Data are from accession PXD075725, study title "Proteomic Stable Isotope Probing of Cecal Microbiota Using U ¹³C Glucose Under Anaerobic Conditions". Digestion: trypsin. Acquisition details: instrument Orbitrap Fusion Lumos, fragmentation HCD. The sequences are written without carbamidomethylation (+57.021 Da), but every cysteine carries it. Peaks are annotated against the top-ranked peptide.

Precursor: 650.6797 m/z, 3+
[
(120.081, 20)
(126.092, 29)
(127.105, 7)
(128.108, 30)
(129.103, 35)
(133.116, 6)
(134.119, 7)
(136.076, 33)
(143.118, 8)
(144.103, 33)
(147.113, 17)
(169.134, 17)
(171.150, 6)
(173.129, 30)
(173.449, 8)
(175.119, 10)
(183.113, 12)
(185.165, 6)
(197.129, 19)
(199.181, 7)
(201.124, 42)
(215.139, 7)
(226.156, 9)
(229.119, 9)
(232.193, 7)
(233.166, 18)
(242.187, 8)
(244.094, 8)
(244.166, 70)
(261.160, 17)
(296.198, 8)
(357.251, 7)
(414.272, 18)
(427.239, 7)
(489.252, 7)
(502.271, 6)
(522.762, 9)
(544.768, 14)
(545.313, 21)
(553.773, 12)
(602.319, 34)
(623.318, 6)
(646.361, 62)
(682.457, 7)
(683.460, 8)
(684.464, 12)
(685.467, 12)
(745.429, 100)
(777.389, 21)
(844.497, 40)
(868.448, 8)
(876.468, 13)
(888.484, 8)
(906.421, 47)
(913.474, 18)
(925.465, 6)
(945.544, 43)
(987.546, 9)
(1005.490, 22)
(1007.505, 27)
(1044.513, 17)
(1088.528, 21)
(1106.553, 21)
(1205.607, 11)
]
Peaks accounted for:
147.113,y1 +K
244.166,y2 +P
357.251,y3 +L
414.272,y4 +G
545.313,y5 +M
646.361,y6 +T
745.429,y7 +V
844.497,y8 +V
945.544,y9 +T
242.187,b2 +LK
906.421,b8
1005.490,b9 +V
553.773,b10++ +T
1205.607,b11 +V
129.103,y1-H2O
226.156,y2-H2O
1088.528,b10-H2O
544.768,b10-H2O++
173.129,internal-VT-CO
183.113,internal-VT-H2O
201.124,internal-VT
229.119,internal-EV
136.076,imm Y
Interpretation: LKDQ(deam)YGAEVTVVTMGLPK [fairly confident, 95%]
Chemical formula: C87H144N20O28S
Theoretical neutral mass: 1949.0180 Da
Mass error: -0.4 ppm
Share of listed intensity explained: 56%
Bond coverage: 11 of 17
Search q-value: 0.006
Neutral mass: 1949.017 Da